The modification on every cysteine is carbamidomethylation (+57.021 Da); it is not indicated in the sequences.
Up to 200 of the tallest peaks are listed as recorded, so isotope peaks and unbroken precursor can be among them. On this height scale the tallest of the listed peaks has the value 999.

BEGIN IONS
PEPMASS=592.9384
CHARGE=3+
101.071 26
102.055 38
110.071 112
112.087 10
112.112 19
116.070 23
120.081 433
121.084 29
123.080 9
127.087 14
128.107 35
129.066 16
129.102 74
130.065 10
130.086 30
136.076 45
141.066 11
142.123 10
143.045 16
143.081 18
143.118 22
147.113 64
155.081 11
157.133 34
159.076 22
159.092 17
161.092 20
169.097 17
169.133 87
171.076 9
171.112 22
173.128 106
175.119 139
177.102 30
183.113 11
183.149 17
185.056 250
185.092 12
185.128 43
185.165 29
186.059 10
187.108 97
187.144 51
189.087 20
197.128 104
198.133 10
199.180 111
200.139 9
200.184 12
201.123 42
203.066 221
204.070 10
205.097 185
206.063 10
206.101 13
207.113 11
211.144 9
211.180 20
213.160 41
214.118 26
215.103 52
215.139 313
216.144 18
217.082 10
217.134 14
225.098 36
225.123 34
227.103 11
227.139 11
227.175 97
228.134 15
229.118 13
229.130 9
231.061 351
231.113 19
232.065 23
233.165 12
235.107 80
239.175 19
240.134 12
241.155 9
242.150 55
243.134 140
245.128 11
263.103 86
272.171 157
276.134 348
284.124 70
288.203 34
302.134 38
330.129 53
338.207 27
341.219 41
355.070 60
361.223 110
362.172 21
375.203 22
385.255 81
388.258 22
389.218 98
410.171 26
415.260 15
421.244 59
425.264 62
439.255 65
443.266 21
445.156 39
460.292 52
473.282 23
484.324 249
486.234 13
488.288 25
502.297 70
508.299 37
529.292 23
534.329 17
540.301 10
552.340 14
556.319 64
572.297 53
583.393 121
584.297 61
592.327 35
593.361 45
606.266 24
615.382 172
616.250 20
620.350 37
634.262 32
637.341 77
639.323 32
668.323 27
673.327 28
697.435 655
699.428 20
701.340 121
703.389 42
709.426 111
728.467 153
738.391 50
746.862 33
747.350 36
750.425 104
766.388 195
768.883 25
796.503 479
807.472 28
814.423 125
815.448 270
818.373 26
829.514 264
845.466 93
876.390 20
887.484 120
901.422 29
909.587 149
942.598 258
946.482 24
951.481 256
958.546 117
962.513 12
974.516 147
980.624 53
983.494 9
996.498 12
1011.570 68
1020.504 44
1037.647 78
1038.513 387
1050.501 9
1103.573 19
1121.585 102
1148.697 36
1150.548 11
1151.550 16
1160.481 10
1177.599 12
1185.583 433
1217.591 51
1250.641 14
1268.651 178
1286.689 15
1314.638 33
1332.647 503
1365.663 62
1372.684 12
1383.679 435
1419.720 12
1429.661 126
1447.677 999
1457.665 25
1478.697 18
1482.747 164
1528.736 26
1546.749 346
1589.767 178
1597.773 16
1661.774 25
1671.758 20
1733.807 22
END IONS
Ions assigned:
102.06 imm. E
110.07 imm. H
112.09 imm. R-NH3
120.08 imm. F
121.08 imm. F isotope
175.12 y_1+
203.07 a_2+
204.07 a_2+ isotope
231.06 b_2+
232.07 b_2+ isotope
288.20 y_2+
302.13 a_3+
330.13 b_3+
362.17 VDF internal
410.17 DFF internal
425.26 y_3+
445.16 b_4+
508.30 y_4-CH4SO+
572.30 y_4+
637.34 y_5-CH4SO+
701.34 y_5+
750.43 y_6-CH4SO+
814.42 y_6+
887.48 y_7-CH4SO+
951.48 y_7+
974.52 y_8-CH4SO+
1020.50 y_8-H2O+
1038.51 y_8+
1121.59 y_9-CH4SO+
1185.58 y_9+
1268.65 y_10-CH4SO+
1314.64 y_10-H2O+
1332.65 y_10+
1383.68 y_11-CH4SO+
1429.66 y_11-H2O+
1447.68 y_11+
1482.75 y_12-CH4SO+
1528.74 y_12-H2O+
1546.75 y_12+
1597.77 y_13-CH4SO+
1661.77 y_13+
Peptide call: DDVDFFSHLEM[Oxidation]HLR, 99%
Modified residues: oxidation on M11; Mass error: -0.2 ppm; Cleavages seen: 13 of 13; Order not fixed by the main ion series: none

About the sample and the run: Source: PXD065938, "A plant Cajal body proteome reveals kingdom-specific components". Sample origin: Nicotiana benthamiana. Digestion enzyme: trypsin. The peak lists were processed by MaxQuant, which moves fragments of known charge to their 1+ m/z.